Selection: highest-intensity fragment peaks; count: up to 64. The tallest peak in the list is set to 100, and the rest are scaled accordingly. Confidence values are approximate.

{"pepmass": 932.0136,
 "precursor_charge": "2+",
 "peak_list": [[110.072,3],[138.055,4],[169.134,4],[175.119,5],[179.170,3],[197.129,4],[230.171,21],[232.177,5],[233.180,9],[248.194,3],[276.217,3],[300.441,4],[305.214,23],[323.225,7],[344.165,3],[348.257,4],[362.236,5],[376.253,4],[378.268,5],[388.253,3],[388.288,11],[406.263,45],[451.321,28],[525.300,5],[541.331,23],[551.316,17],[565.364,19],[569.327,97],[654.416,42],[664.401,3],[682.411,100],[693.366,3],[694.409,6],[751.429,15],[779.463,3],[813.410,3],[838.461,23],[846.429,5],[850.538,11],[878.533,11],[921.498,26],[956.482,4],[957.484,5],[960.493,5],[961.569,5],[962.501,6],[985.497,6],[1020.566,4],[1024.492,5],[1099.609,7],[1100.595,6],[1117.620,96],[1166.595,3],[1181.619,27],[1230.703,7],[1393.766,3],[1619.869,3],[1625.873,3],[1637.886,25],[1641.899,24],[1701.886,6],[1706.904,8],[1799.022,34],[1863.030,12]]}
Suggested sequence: [+304.2071]-TYIPVM[+15.9949]SGENK[+304.2071]
Confidence: 99%
Modifications: a TMTpro tag on the N-terminus, oxidation on M6 and a TMTpro tag on K11
Molecular formula: C70[13C]14H137N15[15N]4O25S
Theoretical neutral mass: 1862.0105 Da
Precursor error: +1.2 ppm
Bond coverage: 10 of 10
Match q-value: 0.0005
Species: Homo sapiens
Observed mass: 1862.013 Da
Stretches of unproven order: none
Explained peaks:
mz,ion
169.134,int. PV-CO
197.129,int. PV
305.214,whole tag
344.165,int. PVM[+15.9949]
378.268,a1
406.263,b1
451.321,y1
541.331,a2
551.316,b2-H2O
565.364,y2
569.327,b2
654.416,a3
664.401,b3-H2O
682.411,b3
694.409,y3
751.429,y4
779.463,b4
838.461,y5
850.538,a5
878.533,b5
921.498,y6-CH4SO
961.569,b6-CH4SO
985.497,y6
1020.566,y7-CH4SO
1117.620,y8-CH4SO
1181.619,y8
1230.703,y9-CH4SO
1393.766,y10-CH4SO
1863.030,precursor

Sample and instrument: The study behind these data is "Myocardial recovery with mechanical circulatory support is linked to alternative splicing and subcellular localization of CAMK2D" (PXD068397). Species of origin: Homo sapiens. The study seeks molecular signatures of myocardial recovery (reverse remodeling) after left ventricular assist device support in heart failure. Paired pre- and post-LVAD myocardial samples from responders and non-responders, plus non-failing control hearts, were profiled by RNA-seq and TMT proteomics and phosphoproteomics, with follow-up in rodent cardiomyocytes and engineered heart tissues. Protease used: trypsin. Acquisition was done on Q Exactive HF-X. Charge deconvolution was applied to those fragments whose charge was readable.